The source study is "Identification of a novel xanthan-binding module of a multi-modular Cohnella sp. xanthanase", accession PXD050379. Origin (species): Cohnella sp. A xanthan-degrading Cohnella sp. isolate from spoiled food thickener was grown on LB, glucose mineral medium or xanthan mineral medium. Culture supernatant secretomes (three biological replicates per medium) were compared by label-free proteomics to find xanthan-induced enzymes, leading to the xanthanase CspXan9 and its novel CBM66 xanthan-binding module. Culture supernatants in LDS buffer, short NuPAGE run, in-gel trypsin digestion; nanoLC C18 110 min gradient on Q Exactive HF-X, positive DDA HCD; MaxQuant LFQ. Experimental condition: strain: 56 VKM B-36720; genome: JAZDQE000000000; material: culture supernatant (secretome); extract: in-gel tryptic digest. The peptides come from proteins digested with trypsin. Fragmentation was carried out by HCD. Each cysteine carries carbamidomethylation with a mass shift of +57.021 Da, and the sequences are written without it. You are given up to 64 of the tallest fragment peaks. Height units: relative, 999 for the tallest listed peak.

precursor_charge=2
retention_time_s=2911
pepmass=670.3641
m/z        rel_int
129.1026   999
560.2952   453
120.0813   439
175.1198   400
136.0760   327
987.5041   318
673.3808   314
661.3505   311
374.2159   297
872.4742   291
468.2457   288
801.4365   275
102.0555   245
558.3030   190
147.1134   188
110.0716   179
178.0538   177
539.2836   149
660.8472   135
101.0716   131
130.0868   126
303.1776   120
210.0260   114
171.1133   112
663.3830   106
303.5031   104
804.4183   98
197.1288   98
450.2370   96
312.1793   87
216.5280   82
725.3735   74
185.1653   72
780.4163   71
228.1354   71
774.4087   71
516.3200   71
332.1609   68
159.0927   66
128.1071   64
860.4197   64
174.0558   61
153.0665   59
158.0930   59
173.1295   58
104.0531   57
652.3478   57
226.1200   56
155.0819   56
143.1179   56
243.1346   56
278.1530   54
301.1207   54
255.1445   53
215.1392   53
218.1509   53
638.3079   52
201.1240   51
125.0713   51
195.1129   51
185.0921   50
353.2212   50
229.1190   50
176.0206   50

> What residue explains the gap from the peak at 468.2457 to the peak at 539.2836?
The residue mass of alanine (A) is 71.0371, which matches the gap of 71.0379.

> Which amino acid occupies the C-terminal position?
Arginine (R)

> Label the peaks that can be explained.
{"175.12": "y1 +R", "303.18": "y2 +Q", "374.22": "y3 +A", "560.30": "y4 +W", "673.38": "y5 +L", "801.44": "y6 +Q", "872.47": "y7 +A", "987.50": "y8 +D", "558.30": "y9^2 +K", "353.22": "b3 +[Gln->pyro-Glu]-QLK", "468.25": "b4 +D", "539.28": "b5 +A", "158.09": "y1-17", "450.24": "b4-18", "197.13": "a2", "661.35": "precursor-18^2", "101.07": "immonium Q", "159.09": "immonium W"}

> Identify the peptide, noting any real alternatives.
[Gln->pyro-Glu]-QLKDAQLWAQR (0.99)

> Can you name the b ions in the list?
b3, b4 and b5.

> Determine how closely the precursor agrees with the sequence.
theoretical_mz=670.3595; error=+6.9 ppm.